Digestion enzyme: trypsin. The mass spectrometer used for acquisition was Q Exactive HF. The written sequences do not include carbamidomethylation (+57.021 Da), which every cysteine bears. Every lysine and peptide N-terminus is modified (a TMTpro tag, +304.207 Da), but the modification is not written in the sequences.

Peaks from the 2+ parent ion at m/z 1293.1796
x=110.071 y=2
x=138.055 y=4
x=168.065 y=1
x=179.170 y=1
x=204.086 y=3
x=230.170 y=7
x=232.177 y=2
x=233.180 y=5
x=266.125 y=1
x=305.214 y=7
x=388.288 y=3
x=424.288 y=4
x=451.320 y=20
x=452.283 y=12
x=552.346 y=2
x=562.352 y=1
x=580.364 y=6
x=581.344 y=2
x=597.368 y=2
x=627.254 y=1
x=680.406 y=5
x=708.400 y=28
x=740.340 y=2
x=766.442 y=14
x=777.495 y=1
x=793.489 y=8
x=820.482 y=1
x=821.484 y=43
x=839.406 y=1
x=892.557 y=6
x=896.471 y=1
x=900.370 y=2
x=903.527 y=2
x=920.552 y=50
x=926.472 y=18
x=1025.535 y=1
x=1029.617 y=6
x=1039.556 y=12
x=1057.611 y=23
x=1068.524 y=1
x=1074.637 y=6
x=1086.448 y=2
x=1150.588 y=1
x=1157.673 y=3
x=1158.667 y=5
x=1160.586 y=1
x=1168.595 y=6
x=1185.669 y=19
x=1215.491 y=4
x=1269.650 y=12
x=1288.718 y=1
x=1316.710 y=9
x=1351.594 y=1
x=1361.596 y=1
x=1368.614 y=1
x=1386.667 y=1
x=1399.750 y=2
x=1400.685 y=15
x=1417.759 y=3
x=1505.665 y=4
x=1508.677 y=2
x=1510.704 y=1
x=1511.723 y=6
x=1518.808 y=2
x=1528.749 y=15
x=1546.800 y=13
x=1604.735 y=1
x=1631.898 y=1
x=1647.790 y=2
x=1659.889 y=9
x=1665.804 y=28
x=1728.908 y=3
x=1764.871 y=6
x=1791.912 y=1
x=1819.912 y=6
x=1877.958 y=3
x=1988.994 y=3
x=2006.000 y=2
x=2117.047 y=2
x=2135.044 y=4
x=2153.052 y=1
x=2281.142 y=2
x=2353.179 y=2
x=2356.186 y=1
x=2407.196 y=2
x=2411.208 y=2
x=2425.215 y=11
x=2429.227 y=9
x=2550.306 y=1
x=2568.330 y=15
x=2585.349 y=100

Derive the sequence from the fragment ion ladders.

Precursor m/z 1293.1796, charge 2+, neutral mass 2584.345 Da.

With water plus a proton (19.018) as the starting point, the y ladder from the C-terminus reads:
y1 451.320: +432.302 = K(+304.21)
y2 580.364: +129.044 = E
y3 766.442: +186.078 = W
y4 926.472: +160.030 = C(+57.02)
y5 1039.556: +113.084 = L/I
y6 1168.595: +129.039 = E
y7 1269.650: +101.055 = T
y8 1400.685: +131.035 = M
y9 1528.749: +128.064 = Q
y10 1665.804: +137.055 = H
y11 1764.871: +99.067 = V
y12 1877.958: +113.087 = L/I
Between the last y ion and the whole peptide (MH+): 707.39 = residues left unassigned

Start at 1.007 (a proton) and follow the b series from the N-terminus:
b1 452.283: +451.276 = F with the terminal +304.21
b3 708.400: +256.117 = a gap consistent with Q + Q
b4 821.484: +113.084 = L/I
b5 920.552: +99.068 = V
b6 1057.611: +137.059 = H
b7 1185.669: +128.058 = Q
b8 1316.710: +131.041 = M
b9 1417.759: +101.049 = T
b10 1546.800: +129.041 = E
b11 1659.889: +113.089 = L/I
b12 1819.912: +160.023 = C(+57.02)
b13 2006.000: +186.088 = W
b14 2135.044: +129.044 = E
From the end of the b ladder to the whole peptide (MH+, less water): 432.30 = K(+304.21)

Sequence with mass gaps: F<gap 256.117>LVHQMTELCWEK. Leu and Ile weigh the same, so both are written L.

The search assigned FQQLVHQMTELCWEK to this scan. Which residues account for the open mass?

Gap 256.117 -> QQ (256.117)
Calculated mass 2584.343 Da; observed 2584.345 Da.

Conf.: firm, 99%
Fragment matches:
mz,ion
2585.349,parent
920.552,b5
821.484,b4
708.400,b3
1665.804,y10
1057.611,b6
451.320,y1
1185.669,b7
926.472,y4
1400.685,y8
1528.749,y9
766.442,y3
1546.800,b10
1269.650,y7
1039.556,y5
452.283,b1
1659.889,b11
1316.710,b8
793.489,a4
305.214,whole tag
1029.617,a6
1764.871,y11
1511.723,y9-17
1168.595,y6
580.364,y2
1819.912,b12
892.557,a5
680.406,a3
2135.044,b14
424.288,a1
1157.673,a7
1417.759,b9
1877.958,y12
1647.790,y10-18
2006.000,b13
552.346,a2
1399.750,b9-18
110.071,imm. H
1518.808,a10
903.527,b5-17
1288.718,a8
1150.588,y6-18
562.352,y2-18
1631.898,a11
266.125,internal-HQ
1791.912,a12